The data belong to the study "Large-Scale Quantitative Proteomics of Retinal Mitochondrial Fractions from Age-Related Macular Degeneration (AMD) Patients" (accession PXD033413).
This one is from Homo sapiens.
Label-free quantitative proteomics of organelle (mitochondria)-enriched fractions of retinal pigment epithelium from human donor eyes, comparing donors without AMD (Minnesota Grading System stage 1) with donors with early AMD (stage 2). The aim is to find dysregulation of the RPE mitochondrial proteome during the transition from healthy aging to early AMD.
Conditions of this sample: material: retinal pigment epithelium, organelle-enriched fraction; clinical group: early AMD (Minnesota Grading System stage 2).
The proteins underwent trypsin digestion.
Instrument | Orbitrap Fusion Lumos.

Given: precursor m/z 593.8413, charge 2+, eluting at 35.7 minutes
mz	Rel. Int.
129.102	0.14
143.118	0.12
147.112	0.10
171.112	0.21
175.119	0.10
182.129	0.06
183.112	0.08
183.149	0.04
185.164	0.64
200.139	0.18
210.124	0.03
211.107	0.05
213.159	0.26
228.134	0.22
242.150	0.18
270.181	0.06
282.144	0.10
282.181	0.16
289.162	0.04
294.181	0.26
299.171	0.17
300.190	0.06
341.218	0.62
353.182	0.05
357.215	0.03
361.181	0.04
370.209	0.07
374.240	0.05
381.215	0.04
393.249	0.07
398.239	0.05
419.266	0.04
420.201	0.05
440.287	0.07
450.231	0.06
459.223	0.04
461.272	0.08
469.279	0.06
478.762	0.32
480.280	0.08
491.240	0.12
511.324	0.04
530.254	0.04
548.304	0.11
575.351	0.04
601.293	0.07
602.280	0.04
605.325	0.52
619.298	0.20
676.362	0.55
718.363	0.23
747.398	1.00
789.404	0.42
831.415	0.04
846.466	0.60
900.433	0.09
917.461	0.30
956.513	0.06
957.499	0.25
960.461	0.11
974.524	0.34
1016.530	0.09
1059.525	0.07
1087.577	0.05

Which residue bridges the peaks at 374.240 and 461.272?
The distance between the peaks is 87.032, which fits the residue mass of serine (S), 87.032.

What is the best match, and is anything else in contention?
VIQVAAGSSNLK [very high]

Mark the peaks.
147.112 -> y1, 374.240 -> y3, 461.272 -> y4, 548.304 -> y5, 605.325 -> y6, 676.362 -> y7, 747.398 -> y8, 846.466 -> y9, 974.524 -> y10, 213.159 -> b2, 341.218 -> b3, 440.287 -> b4, 511.324 -> b5, 129.102 -> y1-H2O, 357.215 -> y3-NH3, 956.513 -> y10-H2O, 957.499 -> y10-NH3, 478.762 -> y10-H2O²⁺, 185.164 -> a2, 200.139 -> int. QV-CO, 228.134 -> int. QV, 242.150 -> int. IQ, 299.171 -> int. QVA, 370.209 -> int. QVAA
Apparently also in the isolation window: VAVQAVQAMNR (2+), giving 171.112 -> b2, 175.119 -> y1, 270.181 -> b3, 289.162 -> y2, 398.239 -> b4, 420.201 -> y3, 469.279 -> b5, 491.240 -> y4, 619.298 -> y5, 718.363 -> y6, 789.404 -> y7, 917.461 -> y8, 1016.530 -> y9